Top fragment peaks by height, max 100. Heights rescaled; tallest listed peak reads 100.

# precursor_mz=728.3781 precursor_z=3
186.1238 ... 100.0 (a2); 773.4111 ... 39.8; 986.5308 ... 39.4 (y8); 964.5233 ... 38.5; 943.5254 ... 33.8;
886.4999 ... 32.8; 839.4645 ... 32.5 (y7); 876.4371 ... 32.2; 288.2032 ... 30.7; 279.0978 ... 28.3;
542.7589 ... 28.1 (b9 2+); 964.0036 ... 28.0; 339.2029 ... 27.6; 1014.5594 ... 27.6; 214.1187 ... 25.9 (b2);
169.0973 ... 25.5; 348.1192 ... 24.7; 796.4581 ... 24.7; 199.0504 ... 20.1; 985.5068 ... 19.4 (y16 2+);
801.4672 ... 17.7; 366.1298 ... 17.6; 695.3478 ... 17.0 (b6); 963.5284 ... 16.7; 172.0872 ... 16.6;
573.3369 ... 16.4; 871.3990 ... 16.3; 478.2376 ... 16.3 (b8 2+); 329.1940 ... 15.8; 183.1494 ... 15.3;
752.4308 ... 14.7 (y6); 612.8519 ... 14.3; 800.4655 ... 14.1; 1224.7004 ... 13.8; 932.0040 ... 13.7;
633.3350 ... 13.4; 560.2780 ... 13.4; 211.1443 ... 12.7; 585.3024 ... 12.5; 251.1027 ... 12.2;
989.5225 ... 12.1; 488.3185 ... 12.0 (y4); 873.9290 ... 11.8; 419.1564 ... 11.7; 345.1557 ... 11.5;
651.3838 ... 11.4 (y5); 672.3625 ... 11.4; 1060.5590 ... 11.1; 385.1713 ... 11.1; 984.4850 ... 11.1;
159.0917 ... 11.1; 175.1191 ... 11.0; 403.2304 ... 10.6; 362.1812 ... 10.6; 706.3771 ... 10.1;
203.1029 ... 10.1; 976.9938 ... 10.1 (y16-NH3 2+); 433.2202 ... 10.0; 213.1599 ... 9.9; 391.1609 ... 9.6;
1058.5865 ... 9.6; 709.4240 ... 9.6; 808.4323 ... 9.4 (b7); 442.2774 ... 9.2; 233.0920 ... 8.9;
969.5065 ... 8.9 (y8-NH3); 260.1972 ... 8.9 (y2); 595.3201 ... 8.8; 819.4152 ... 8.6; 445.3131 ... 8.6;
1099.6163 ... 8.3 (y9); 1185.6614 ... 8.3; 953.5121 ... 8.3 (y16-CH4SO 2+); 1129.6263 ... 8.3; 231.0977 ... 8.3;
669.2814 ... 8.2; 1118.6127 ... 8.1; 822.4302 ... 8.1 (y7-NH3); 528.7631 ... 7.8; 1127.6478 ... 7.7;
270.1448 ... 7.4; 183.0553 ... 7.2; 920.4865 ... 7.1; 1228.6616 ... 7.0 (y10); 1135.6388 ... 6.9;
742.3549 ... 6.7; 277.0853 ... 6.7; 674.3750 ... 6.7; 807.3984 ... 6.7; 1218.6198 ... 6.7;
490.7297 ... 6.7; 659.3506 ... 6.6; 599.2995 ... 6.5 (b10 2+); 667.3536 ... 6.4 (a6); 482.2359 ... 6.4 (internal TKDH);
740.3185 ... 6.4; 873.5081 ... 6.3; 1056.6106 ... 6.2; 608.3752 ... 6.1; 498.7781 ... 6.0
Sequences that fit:
  NVTKDHIM[Oxidation]EIFSTYGK[Carbamyl]IK [very likely, 85%]
Elemental formula: C97H155N25O30S | Monoisotopic mass: 2182.1092 Da | Explained intensity: 27% | Cleavages seen: 11 of 17 | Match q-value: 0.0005 | Neutral mass: 2182.112 Da | Order not fixed by the main ion series: N1-V2, T3-H6, G15-K16, I17-K18

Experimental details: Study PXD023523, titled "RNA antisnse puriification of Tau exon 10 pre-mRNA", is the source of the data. The sample material stems from Homo sapiens. Recorded for this sample: strain: SH-SY5Y; material: cells; genotype: stably expressing Tau minigene; treatment: GAPDH mRNA probe pull-down (control); extract: RNA antisense purification after UV crosslinking. Digestion was done with trypsin. These are HCD spectra acquired on Q Exactive HF.